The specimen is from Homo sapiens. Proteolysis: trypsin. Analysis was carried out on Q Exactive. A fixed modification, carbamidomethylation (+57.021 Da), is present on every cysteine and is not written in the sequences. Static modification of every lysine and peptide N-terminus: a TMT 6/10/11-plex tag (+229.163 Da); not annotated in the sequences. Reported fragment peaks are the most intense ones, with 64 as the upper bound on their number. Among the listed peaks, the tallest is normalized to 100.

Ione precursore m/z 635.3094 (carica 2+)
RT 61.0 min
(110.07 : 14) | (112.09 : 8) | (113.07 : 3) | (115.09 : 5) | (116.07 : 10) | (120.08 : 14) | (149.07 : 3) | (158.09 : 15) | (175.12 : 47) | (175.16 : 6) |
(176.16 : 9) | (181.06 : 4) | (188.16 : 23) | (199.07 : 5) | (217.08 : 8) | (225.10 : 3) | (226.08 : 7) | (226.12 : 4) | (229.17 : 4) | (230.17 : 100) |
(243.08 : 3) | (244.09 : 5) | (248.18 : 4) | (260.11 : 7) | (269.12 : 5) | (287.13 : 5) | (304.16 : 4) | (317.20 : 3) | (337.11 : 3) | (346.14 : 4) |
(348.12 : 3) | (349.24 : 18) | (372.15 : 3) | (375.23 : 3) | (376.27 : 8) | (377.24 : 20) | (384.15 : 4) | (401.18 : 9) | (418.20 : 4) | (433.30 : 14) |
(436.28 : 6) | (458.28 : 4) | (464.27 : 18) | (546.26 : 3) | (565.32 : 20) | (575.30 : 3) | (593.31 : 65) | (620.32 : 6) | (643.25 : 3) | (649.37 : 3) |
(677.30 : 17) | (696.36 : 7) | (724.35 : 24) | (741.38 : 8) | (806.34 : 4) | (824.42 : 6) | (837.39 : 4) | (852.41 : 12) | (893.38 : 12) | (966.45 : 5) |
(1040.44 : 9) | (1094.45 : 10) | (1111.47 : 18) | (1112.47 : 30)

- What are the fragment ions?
  tag ion (230.17), b3 (593.31), y1 (175.12), b4 (724.35), a3 (565.32), b1 (377.24), b2 (464.27), a1 (349.24), y5 (677.30), y1-NH3 (158.09), Imm-F (120.08), y7 (893.38), b5 (852.41), y3-NH3 (401.18), int. SE (217.08), Imm-R-NH3 (112.09), a4 (696.36), int. NE-H2O (226.08), int. MQ (260.11), a2 (436.28), a5 (824.42), int. SE-H2O (199.07), int. NE (244.09), y2-NH3 (287.13), b6 (966.45), y3 (418.20), y2 (304.16), y6 (806.34), int. SEM (348.12), b3-H2O (575.30), y4 (546.26), int. QNE (372.15)

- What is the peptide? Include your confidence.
  FSEMQNER (prob. 0.99)

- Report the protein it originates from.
  Poly(A) RNA polymerase, mitochondrial (MTPAP, Q9NVV4), residues 63 to 70.

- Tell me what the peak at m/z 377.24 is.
  The annotation at m/z 377.24 is b1, which stands for the first residue (F), charge 1+.

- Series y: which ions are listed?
  y1, y2, y3, y4, y5, y6 and y7.